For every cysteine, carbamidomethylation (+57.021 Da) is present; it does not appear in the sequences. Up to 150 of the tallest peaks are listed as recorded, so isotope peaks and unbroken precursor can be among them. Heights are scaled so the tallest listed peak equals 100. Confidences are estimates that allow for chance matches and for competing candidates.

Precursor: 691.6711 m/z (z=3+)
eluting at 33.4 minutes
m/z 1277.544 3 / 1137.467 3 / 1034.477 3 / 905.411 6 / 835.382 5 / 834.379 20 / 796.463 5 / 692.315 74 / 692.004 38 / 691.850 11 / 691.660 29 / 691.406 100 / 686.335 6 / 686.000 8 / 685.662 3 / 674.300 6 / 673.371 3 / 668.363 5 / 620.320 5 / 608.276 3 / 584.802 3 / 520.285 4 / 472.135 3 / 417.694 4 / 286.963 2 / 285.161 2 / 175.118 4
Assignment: DRPVSLKNEEAPESTEGSK
Certainty: 90%
Modified residues: none; Molecular formula: C85H141N25O35; Monoisotopic mass: 2072.0022 Da; Matched intensity: 23%; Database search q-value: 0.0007; Species: Cricetulus griseus; Observed mass: 2071.991 Da
Marked peaks: 608.28 -> y6+, 834.38 -> y8+, 417.69 -> y8++, 905.41 -> y9+, 1034.48 -> y10+, 1277.54 -> y12+, 668.36 -> b6+, 796.46 -> b7+, 520.29 -> b9++, 584.80 -> b10++, 620.32 -> b11++, 685.66 -> p-H2O+++, 686.00 -> p-NH3+++, 686.34 -> p-NH3+++ isotope, 835.38 -> y8+ isotope

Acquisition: Sampled organism(s): Cricetulus griseus. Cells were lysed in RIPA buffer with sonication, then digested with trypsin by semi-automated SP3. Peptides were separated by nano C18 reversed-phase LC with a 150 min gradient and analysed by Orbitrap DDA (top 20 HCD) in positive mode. Protein digestion was performed with trypsin. The peptide ions were fragmented by HCD; the mass spectrometer was Orbitrap Eclipse.